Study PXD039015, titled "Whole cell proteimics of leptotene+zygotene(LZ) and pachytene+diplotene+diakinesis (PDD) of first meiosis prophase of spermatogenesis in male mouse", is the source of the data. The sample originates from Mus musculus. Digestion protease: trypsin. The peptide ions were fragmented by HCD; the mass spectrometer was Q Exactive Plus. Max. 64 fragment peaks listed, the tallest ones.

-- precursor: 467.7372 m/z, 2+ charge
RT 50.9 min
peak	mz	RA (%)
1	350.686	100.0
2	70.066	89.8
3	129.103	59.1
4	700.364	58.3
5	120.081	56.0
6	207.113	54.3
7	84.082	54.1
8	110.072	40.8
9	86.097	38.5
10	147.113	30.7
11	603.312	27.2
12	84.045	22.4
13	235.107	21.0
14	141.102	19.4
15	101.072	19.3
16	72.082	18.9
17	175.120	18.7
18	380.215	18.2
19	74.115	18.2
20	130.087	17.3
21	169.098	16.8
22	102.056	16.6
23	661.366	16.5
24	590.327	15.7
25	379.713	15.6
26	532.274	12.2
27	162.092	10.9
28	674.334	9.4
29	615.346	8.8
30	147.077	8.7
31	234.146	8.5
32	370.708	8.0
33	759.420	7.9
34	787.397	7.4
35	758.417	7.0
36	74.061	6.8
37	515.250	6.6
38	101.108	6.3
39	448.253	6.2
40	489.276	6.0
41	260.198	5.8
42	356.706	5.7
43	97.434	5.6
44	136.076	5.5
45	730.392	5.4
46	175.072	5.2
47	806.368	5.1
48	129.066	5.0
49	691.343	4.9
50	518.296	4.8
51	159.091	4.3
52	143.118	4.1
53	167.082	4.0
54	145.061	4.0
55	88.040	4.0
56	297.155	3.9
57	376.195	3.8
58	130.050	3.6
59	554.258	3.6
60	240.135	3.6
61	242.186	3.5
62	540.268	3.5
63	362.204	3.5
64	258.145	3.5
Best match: FSPAQQEK (confidence 99%)
Modifications: none
Elemental formula: C41H63N11O14
Monoisotopic mass: 933.4556 Da
Error: +4.5 ppm
Explained intensity: 65%
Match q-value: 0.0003
Taxon: Mus musculus
Order not fixed by the main ion series: Q5-E7
Identified fragments: Imm-P at 70.066, Imm-E-H2O at 84.045, Imm-K-NH3 at 84.082, Imm-Q at 101.072, Imm-K at 101.108, Imm-E at 102.056, Imm-F at 120.081, y(1)-H2O at 129.103, y(1)-NH3 at 130.087, int(PA-CO) at 141.102, y(1) at 147.113, int(PA) at 169.098, a(2) at 207.113, b(2) at 235.107, y(2)-H2O at 258.145, int(PAQ) at 297.155, y(6)++ at 350.686, y(4)-NH3 at 515.250, y(4) at 532.274, int(PAQQE) at 554.258, y(5) at 603.312, y(6) at 700.364, y(7) at 787.397